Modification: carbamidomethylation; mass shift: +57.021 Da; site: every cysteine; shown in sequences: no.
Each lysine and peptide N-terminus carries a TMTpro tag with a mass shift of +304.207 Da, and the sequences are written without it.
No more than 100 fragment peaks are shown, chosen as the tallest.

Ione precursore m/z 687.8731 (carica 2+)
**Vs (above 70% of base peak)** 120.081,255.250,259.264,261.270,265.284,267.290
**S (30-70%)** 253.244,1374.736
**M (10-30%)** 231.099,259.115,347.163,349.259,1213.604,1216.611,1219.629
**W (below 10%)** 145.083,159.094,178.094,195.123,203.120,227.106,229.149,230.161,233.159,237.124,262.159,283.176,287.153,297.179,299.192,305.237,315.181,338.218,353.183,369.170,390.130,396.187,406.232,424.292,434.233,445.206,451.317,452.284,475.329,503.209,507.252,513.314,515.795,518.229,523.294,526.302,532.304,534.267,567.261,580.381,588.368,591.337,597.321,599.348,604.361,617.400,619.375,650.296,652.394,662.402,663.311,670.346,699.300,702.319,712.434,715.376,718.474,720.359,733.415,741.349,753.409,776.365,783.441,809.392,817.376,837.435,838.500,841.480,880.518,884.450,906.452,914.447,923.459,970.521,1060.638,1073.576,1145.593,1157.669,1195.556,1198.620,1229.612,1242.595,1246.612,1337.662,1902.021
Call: FFIEEMVR, 0.90
Formula: C58[13C]7H100N12[15N]2O16S
Theoretical neutral mass: 1373.7338 Da
Precursor error: -1.6 ppm
Matched intensity: 19%
Bonds covered: 5 of 7
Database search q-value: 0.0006
Measured neutral mass: 1373.732 Da
Residues whose order the peaks leave open: M6-R8
Annotation:
120.081  immonium F
424.292  a1
452.284  b1
534.267  y4
599.348  b2
663.311  y5
712.434  b3
841.480  b4
906.452  y7-NH3
923.459  y7
970.521  b5
1374.736  p

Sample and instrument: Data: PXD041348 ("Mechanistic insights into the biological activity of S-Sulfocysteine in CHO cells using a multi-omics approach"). The sample is from Cricetulus griseus. Conditions of this sample: run type: fraction series; strain: CHO-K1 GS; material: cells; extract: tryptic peptides, high pH reversed-phase fraction; fraction: fraction 3. The enzyme used for digestion was trypsin. Instrument of acquisition: timsTOF Pro.